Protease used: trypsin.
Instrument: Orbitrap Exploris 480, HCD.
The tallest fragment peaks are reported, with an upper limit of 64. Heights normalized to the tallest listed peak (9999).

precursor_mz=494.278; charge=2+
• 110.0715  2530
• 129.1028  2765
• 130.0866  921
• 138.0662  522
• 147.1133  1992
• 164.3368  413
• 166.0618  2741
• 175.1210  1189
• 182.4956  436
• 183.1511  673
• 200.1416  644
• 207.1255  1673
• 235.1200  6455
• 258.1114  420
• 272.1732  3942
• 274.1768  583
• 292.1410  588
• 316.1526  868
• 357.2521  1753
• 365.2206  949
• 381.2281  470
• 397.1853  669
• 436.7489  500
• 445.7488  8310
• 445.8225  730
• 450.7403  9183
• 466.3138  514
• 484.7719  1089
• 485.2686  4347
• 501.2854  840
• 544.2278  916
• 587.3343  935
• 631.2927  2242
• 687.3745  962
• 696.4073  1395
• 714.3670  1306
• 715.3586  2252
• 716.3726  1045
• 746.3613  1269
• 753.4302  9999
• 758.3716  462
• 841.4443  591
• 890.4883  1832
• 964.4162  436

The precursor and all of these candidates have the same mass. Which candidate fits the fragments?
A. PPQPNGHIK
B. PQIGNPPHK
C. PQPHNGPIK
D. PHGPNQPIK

The peptide is PHGPNQPIK (D).

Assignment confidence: probable, 90%
Labelled peaks: 147.11 [y1+] | 357.25 [y3+] | 696.41 [y6+] | 753.43 [y7+] | 890.49 [y8+] | 445.75 [y8++] | 235.12 [b2+] | 292.14 [b3+] | 631.29 [b6+] | 316.15 [b6++] | 841.44 [b8+] | 129.10 [y1-H2O+] | 130.09 [y1-NH3+] | 207.13 [a2+] | 485.27 [precursor-H2O++] | 397.19 [int(GPNQ)] | 110.07 [Imm-H]